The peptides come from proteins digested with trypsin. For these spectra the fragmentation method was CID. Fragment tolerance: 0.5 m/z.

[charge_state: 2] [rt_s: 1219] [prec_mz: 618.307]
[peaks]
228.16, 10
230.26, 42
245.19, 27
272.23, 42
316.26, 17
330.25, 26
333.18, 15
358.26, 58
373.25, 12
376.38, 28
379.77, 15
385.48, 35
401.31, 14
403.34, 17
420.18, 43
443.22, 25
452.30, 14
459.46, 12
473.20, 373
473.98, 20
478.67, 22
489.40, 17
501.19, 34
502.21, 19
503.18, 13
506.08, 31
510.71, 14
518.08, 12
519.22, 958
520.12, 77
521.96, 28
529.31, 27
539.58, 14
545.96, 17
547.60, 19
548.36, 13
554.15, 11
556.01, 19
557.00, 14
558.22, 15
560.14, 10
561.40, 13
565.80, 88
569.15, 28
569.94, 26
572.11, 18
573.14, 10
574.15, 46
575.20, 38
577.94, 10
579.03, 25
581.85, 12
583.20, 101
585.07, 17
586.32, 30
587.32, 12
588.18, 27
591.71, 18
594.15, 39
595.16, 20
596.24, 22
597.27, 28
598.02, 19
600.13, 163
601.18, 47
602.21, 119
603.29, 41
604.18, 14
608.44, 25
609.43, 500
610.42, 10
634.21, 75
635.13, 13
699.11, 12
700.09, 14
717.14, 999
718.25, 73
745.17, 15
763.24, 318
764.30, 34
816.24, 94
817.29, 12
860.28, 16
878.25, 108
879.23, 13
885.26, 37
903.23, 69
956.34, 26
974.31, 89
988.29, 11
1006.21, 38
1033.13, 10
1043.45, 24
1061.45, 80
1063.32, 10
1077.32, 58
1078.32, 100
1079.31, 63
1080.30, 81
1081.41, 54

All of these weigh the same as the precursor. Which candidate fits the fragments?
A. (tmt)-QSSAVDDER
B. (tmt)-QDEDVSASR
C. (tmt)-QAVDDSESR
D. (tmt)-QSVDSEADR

Answer: B ((tmt)-QDEDVSASR). How many b and y ions does each candidate match? 5 for A, 14 for B, 5 for C and 4 for D.

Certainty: high, 99%
Annotation:
a1: 330.25
b1: 358.26
y4: 420.18
b2: 473.20
y5-H2O: 501.19
y5: 519.22
y5 M+1: 520.12
a3: 574.15
b3: 602.21
b3 M+1: 603.29
precursor-H2O²⁺: 609.43
y6: 634.21
y6 M+1: 635.13
b4: 717.14
b4 M+1: 718.25
y7: 763.24
y7 M+1: 764.30
b5: 816.24
b5 M+1: 817.29
y8: 878.25
y8 M+1: 879.23
b6-H2O: 885.26
b6: 903.23
b7-H2O: 956.34
b7: 974.31
b8-H2O: 1043.45
b8: 1061.45